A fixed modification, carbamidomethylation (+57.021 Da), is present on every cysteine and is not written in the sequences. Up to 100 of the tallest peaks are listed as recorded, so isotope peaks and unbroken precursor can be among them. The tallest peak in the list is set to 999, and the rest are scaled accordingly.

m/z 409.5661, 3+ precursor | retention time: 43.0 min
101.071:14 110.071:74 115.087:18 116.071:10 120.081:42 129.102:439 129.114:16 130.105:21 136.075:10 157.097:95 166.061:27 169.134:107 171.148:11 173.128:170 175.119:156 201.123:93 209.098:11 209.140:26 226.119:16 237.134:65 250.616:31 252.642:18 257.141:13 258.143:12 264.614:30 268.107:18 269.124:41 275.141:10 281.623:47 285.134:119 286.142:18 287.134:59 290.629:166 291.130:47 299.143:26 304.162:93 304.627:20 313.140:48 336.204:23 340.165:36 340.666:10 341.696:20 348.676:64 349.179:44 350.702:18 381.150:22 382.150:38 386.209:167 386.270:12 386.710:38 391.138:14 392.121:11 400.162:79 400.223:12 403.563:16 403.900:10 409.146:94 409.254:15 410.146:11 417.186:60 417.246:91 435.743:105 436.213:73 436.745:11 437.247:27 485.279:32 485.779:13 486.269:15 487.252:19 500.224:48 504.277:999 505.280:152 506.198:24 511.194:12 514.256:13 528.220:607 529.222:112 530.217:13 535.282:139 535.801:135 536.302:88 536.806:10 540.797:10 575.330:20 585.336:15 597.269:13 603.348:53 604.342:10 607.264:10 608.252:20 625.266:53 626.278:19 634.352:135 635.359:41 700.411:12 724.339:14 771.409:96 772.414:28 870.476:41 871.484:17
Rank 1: GVTVVHVVSSSR (near certain)
Molecular formula: C52H91N17O17; Calculated monoisotopic mass: 1225.6779 Da; Precursor mass error: -1.2 ppm; Explained intensity: 32%; Bonds covered: 9 of 11; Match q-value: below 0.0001
Labelled peaks:
y1: 175.12
y4: 436.21
y5: 535.28
y6: 634.35
y7: 771.41
y7²⁺: 386.21
y8: 870.48
y8²⁺: 435.74
y9²⁺: 485.28
y10²⁺: 535.80
y11²⁺: 585.34
b2: 157.10
b6-H2O: 575.33
a2: 129.10
prec-H2O³⁺: 403.56
internal VVH: 336.20
internal TVVH: 437.25
imm H: 110.07
imm R: 129.11
a2 M+1: 130.11
y7²⁺ M+1: 386.71
prec-H2O³⁺ M+1: 403.90
y9²⁺ M+1: 485.78
y10²⁺ M+1: 536.30
y10²⁺ M+2: 536.81
y6 M+1: 635.36
y7 M+1: 772.41
y8 M+1: 871.48
Likely interfering peptide: FHDQPVSIER (3+), giving b2 285.13, y2 304.16, b3 400.16, y3 417.25, y4 504.28, b4 528.22, y5 603.35, b6 724.34

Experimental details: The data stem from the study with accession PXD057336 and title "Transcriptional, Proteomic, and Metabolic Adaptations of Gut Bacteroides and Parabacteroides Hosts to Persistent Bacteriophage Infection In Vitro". The peptides come from proteins digested with trypsin. Tandem mass spectra were obtained on Orbitrap Exploris 480 by means of HCD fragmentation.